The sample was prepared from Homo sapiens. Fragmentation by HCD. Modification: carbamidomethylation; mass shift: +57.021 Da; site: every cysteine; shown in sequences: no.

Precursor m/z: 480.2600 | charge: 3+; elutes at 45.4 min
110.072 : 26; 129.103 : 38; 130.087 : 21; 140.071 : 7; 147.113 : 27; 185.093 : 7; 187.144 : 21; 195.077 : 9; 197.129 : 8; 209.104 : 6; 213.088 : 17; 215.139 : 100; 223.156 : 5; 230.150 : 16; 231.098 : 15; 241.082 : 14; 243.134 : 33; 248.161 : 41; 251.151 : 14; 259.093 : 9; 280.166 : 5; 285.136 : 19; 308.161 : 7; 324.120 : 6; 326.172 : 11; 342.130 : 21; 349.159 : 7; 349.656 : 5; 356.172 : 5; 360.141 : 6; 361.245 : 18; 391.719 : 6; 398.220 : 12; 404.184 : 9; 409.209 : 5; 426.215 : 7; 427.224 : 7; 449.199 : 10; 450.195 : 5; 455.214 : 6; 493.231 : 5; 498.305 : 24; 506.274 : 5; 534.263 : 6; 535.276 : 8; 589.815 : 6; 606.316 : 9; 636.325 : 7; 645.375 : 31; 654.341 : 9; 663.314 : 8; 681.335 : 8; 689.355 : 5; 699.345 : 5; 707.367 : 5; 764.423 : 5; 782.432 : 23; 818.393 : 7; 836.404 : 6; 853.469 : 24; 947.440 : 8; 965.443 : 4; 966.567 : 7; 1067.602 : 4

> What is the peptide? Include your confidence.
IEETLAHFHLTK
Est. probability: 99%
Lower-ranked matches: none found

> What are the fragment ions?
imm H 110.07 | y1-H2O 129.10 | y1-NH3 130.09 | y1 147.11 | AH internal 209.10 | ET-H2O internal 213.09 | a2 215.14 | HL-CO internal 223.16 | y2-H2O 230.15 | ET internal 231.10 | EE-H2O internal 241.08 | b2 243.13 | y2 248.16 | HL internal 251.15 | EE internal 259.09 | HF internal 285.14 | EET-H2O internal 342.13 | AHF internal 356.17 | EET internal 360.14 | y3 361.25 | y6^2 391.72 | FHL internal 398.22 | b4-H2O 455.21 | AHFH internal 493.23 | y4 498.31 | HFHL internal 535.28 | y10-H2O^2 589.82 | y5 645.38 | y11-H2O^2 654.34 | y6-H2O 764.42 | y6 782.43 | y7 853.47 | y9 1067.60

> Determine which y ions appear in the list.
y1, y2, y3, y4, y5, y6, y7 and y9.

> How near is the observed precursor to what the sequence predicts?
Using the theoretical m/z of 480.2611, one obtains an error of -2.4 ppm.

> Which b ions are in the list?
b2.

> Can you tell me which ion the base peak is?
That peak, m/z 215.139, is a2: the first 2 residues (IE), charge 1+, minus CO.